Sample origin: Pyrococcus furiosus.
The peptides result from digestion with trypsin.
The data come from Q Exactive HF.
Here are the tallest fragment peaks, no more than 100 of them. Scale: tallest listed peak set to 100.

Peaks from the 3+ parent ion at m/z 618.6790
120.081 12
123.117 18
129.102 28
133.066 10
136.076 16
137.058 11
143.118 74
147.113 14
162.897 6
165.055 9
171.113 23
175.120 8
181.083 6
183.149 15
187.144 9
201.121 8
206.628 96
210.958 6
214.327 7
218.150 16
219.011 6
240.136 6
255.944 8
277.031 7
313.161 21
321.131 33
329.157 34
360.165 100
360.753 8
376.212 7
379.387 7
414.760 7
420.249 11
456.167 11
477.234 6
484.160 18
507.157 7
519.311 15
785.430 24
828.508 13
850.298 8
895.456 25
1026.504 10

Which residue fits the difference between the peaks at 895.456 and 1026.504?
The peaks are 131.048 apart, matching methionine (M) with residue mass 131.040.

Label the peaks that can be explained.
y1-H2O 129.10, a2 143.12, y1 147.11, b2 171.11, y2-NH3 201.12, y2 218.15, y8++ 414.76, y4 420.25, y5 519.31, y14++ 785.43, y8 828.51, b8 895.46, b9 1026.50

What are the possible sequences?
GLNPIREDMPLVVTTAK (prob. 0.99)

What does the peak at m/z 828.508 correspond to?
mz=828.508; ion=y8; description=the last 8 residues (PLVVTTAK), charge 1+

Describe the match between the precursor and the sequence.
theoretical_mz=618.6766; error=+3.8 ppm.

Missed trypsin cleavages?
Total missed: 1 (after R6).